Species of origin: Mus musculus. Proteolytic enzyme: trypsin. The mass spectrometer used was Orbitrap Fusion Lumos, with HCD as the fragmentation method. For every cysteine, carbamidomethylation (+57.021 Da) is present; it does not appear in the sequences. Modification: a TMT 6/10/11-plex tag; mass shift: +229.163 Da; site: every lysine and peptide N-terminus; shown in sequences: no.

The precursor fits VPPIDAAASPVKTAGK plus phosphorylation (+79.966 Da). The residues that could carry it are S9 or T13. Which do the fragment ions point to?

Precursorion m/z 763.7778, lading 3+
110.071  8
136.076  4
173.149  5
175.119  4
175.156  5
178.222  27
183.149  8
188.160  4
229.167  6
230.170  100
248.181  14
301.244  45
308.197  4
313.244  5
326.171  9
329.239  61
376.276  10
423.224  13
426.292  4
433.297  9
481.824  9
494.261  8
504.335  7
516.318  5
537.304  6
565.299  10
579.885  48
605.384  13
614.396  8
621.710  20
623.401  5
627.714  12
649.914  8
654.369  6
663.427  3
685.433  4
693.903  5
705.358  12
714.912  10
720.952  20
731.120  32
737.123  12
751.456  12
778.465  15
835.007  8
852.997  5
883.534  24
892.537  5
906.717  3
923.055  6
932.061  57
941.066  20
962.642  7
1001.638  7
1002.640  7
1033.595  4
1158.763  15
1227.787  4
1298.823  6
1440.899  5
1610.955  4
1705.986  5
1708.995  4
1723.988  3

Agreement with y7^2+ at 579.885, y4 at 605.384 and y7 at 1158.763 is found for S9 but not for T13. The answer is S9, corresponding to VPPIDAAAS(+79.97)PVKTAGK.

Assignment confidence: very strong, 99%
Peaks accounted for: tag ion (230.170), b1 (329.239), y15-H3PO4^2+ (932.061), y7^2+ (579.885), a1 (301.244), p-H3PO4^3+ (731.120), y14-H3PO4^2+ (883.534), y11-H3PO4^2+ (720.952), y12-H3PO4^2+ (778.465), y7 (1158.763), internal-PPID (423.224), y4 (605.384), b5 (751.456), y1 (376.276), internal-PPIDAA (565.299), y2 (433.297), y5^2+ (481.824), internal-PID (326.171), y13-H3PO4^2+ (835.007), y9-H3PO4^2+ (649.914), y8-H3PO4^2+ (614.396), internal-PPIDA (494.261), y5 (962.642), y3 (504.335), y9-H3PO4 (1298.823), y15^3+ (654.369), y11-H3PO4 (1440.899), b2 (426.292), b9-H3PO4 (1033.595), internal-PPI (308.197), y8-H3PO4 (1227.787), y10-H3PO4^2+ (685.433)